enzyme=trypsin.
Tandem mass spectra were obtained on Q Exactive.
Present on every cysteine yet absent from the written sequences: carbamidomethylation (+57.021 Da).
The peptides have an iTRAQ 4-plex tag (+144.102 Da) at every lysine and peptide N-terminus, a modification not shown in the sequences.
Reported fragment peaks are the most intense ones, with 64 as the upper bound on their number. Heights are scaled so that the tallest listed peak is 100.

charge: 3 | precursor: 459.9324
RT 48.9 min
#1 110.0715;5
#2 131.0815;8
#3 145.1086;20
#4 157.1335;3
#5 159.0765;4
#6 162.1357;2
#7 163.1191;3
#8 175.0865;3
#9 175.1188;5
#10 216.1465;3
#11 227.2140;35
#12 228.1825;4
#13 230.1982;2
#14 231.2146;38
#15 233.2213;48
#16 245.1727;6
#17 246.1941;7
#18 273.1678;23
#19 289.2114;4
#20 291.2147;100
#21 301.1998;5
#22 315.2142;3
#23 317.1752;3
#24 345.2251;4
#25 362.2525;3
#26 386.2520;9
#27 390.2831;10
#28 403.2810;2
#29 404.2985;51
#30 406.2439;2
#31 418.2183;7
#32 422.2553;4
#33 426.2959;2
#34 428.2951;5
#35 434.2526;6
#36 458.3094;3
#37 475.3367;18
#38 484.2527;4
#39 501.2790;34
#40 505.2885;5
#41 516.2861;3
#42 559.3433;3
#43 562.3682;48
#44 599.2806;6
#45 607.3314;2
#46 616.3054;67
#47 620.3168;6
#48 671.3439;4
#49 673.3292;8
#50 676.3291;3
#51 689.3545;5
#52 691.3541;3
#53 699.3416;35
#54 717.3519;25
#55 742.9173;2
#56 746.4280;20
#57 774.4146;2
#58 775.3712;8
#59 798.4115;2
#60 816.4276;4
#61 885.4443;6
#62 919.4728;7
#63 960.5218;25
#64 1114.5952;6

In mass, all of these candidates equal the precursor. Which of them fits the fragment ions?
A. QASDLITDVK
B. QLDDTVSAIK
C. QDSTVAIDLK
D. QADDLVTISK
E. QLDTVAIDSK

It is B, QLDDTVSAIK. Ion types: b and y; matched: 3 for A, 10 for B, 3 for C, 2 for D and 4 for E.

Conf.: 99%
Peak labels: SA-CO internal at 131.0815, tag ion at 145.1086, SA internal at 159.0765, a1 at 245.1727, b1 at 273.1678, y1 at 291.2147, b2 at 386.2520, y2 at 404.2985, y3-NH3 at 458.3094, y3 at 475.3367, b3-NH3 at 484.2527, b3 at 501.2790, y4 at 562.3682, b4-NH3 at 599.2806, b4 at 616.3054, a5 at 689.3545, b5-H2O at 699.3416, b5 at 717.3519, b6-H2O at 798.4115, b6 at 816.4276, b7-H2O at 885.4443